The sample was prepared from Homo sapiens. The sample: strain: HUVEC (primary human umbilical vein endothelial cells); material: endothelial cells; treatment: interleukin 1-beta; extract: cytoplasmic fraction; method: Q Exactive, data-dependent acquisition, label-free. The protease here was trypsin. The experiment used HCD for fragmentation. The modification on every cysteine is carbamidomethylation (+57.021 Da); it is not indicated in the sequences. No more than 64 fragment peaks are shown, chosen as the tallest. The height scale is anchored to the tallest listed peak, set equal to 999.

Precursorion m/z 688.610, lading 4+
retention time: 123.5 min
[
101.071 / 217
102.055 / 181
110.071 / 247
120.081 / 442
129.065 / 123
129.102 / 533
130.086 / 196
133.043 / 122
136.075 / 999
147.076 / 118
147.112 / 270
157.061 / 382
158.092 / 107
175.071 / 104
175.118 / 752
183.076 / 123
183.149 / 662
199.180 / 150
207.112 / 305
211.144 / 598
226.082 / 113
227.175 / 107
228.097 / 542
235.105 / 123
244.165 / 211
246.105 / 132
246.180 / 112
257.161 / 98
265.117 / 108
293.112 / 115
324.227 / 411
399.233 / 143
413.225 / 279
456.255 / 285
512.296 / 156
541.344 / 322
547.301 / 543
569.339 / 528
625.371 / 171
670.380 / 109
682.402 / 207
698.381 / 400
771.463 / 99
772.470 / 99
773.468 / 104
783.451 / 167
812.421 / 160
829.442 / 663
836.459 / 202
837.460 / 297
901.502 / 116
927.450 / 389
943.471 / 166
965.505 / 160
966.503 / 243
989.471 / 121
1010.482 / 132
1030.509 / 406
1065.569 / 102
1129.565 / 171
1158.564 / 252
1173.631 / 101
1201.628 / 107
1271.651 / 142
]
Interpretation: RLEGIENDTQPILLQSCTGLVTHR selected as M+1 (0.60) / RLEGIENDTQ[Deamidated]PILLQSCTGLVTHR (0.30)
The extra dalton could be deamidation or an isotope peak.
Species: Homo sapiens
Fragment assignments, taking the likeliest candidate: 101.071: Imm-Q, 102.055: Imm-E, 110.071: Imm-H, 133.043: Imm-C(cam), 158.092: y1-NH3, 175.118: y1, 324.227: PIL internal, 399.233: b3, 413.225: y3, 456.255: b4, 512.296: y4, 541.344: a5, 569.339: b5, 625.371: y5, 682.402: y6, 698.381: b6, 783.451: y7, 812.421: b7, 927.450: b8, 943.471: y8, 1010.482: b9-H2O, 1030.509: y9, 1158.564: y10, 1271.651: y11